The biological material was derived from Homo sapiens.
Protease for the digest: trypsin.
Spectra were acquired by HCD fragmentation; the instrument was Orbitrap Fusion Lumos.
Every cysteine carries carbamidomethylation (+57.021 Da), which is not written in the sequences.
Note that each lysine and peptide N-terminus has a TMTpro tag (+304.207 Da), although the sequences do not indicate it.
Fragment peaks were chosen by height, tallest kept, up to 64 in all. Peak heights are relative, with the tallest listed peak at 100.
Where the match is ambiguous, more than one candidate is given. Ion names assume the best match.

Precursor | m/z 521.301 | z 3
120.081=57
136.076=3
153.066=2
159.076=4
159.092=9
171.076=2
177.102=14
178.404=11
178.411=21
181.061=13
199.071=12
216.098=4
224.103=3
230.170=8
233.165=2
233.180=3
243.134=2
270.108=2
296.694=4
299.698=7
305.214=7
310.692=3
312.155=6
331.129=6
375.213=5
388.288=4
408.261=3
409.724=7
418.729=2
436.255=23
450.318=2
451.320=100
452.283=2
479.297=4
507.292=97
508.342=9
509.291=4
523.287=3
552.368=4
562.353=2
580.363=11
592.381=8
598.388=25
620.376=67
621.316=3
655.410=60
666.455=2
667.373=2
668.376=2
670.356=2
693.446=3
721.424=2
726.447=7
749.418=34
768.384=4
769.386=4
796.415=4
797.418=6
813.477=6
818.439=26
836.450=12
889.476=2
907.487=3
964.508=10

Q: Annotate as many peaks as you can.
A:
451.320,y1 +K
598.388,y2 +F
299.698,y2++
655.410,y3 +G
726.447,y4 +A
813.477,y5 +S
436.255,b1 +M
507.292,b2 +A
620.376,b3 +I
749.418,b4 +E
836.450,b5 +S
907.487,b6 +A
964.508,b7 +G
818.439,b5-H2O
889.476,b6-H2O
408.261,a1
479.297,a2
592.381,a3
721.424,a4
159.076,internal SA
216.098,internal SAG
243.134,internal IE
120.081,Imm-F
305.214,whole tag

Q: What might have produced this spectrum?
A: {"MAIESAGFK": 0.99}

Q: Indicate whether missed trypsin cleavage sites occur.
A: None.

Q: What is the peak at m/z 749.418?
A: For m/z 749.418, the assignment is b4: the first 4 residues (MAIE), charge 1+.

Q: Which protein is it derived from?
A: Calpain-1 catalytic subunit (CAPN1, P07384), residues 642 to 650.